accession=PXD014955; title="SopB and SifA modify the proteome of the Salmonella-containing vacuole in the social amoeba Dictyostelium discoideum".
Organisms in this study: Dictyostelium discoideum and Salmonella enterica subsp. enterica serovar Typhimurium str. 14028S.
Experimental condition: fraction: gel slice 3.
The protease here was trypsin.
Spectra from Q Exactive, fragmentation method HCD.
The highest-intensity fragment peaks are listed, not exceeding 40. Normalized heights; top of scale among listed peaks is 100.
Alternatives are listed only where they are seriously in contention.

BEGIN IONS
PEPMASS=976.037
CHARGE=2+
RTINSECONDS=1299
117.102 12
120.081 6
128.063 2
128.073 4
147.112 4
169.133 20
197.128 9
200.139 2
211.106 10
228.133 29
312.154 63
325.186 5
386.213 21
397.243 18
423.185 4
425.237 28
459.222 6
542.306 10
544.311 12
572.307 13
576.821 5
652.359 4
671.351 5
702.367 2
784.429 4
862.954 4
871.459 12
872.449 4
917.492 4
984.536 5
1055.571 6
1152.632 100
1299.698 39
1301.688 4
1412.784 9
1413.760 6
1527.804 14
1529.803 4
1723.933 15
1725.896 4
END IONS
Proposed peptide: VQPVDIFPALSLEGVPNR
Confidence: 99%
Modifications: none | Elemental formula: C89H143N23O26 | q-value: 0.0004 | Protein: Aminoadipic semialdehyde synthase (aass, Q54P64) | Protein positions: 656-673 | Protein's organism: Dictyostelium discoideum | Observed mass: 1950.059 Da | Order taken from the database: V1-Q2, G14-V15, P16-R18
Fragment matches:
- y11, 1152.632
- internal-PVD, 312.154
- y12, 1299.698
- b2, 228.133
- internal-PVDI, 425.237
- y3, 386.213
- internal-PV-CO, 169.133
- y16, 1723.933
- y14, 1527.804
- internal-PVDIF, 572.307
- y8, 871.459
- b2-NH3, 211.106
- y5, 542.306
- y13, 1412.784
- internal-PV, 197.128
- y10, 1055.571
- imm(F), 120.081
- y11^2+, 576.821
- y9, 984.536
- b3, 325.186
- y6, 671.351
- y7, 784.429
- b6, 652.359
- y17-H2O^2+, 917.492
- a2, 200.139